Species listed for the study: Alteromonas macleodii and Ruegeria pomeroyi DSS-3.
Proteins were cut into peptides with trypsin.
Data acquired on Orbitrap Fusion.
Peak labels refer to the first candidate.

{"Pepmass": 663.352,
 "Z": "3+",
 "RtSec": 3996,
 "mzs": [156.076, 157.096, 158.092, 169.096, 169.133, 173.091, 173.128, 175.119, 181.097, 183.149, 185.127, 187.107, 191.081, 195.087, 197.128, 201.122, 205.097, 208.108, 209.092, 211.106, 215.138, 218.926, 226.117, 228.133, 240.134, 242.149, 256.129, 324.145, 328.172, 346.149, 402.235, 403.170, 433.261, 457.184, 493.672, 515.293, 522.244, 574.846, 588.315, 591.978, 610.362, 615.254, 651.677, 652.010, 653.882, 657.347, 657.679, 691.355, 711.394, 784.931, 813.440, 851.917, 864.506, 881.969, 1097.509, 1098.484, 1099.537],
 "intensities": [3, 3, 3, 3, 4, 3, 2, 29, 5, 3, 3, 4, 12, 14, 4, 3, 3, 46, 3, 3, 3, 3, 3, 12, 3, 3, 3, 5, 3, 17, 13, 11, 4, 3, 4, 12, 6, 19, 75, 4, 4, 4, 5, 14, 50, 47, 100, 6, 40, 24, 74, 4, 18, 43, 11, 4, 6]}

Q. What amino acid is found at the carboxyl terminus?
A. That is arginine (R).

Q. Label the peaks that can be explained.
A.
175.119,y1
515.293,y5
574.846,y11^2+
610.362,y12^2+
653.882,y13^2+
711.394,y14^2+
784.931,y15^2+
813.440,y16^2+
881.969,y17^2+
588.315,y17^3+
226.117,b2
158.092,y1-NH3
864.506,y8-NH3
208.108,b2-H2O
209.092,b2-NH3
346.149,b3-NH3
403.170,b4-NH3
657.347,prec-H2O^3+
657.679,prec-NH3^3+
169.096,internal AP
169.133,internal PV-CO
173.091,internal AT
195.087,internal HG
197.128,internal PV
205.097,internal GF
240.134,internal PAA
256.129,internal SAP
457.184,internal HGFD

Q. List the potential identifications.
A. QPHGFDSAPVAPLRPAATR
Probability correct: 0.99
Other candidates: -